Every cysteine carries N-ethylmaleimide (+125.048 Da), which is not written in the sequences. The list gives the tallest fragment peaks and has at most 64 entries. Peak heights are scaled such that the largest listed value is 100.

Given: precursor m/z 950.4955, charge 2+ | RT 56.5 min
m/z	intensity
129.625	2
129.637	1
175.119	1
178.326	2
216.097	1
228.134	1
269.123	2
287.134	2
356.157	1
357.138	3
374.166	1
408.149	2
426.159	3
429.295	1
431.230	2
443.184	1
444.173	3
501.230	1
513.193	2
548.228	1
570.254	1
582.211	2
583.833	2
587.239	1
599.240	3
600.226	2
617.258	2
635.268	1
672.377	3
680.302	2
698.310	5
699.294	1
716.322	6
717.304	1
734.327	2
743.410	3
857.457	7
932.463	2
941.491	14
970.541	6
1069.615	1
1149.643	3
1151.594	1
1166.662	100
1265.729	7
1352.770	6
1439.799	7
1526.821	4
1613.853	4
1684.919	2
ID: QSASSSSVPVLNAQLNAAR (very high, 99%)
Modifications: none | Chemical formula: C78H134N26O29 | Error: -2.4 ppm | Intensity explained: 85% | Bond coverage: 14 of 18 | From protein: RNA helicase (FGENESH: predicted gene_1.663, A0A0K3C877) | Location: 312-330 | Residues the ladder does not order: Q1-S2, Q14-L15, N16-A18
Ion assignments: 1166.662 [y(11)+] | 941.491 [precursor-H2O++] | 857.457 [y(8)+] | 1265.729 [y(12)+] | 1439.799 [y(14)+] | 970.541 [y(9)+] | 1352.770 [y(13)+] | 716.322 [b(8)-H2O+] | 1526.821 [y(15)+] | 1613.853 [y(16)+] | 444.173 [b(5)-NH3+] | 357.138 [b(4)-NH3+] | 743.410 [y(7)+] | 672.377 [y(6)+] | 1149.643 [y(11)-NH3+] | 287.134 [b(3)+] | 583.833 [y(11)++] | 617.258 [b(7)-H2O+] | 431.230 [y(4)+] | 734.327 [b(8)+] | 1684.919 [y(17)+] | 269.123 [b(3)-H2O+] | 175.119 [y(1)+] | 216.097 [b(2)+] | 1069.615 [y(10)+] | 635.268 [b(7)+] | 548.228 [b(6)+] | 228.134 [int. LN] | 374.166 [b(4)+] | 717.304 [b(8)-NH3+] | 356.157 [b(4)-H2O+] | 443.184 [b(5)-H2O+]

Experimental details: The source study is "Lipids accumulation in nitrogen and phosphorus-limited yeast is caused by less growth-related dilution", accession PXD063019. The study covers Yarrowia lipolytica and Rhodotorula toruloides. Enzyme: trypsin. The spectra were recorded with HCD fragmentation.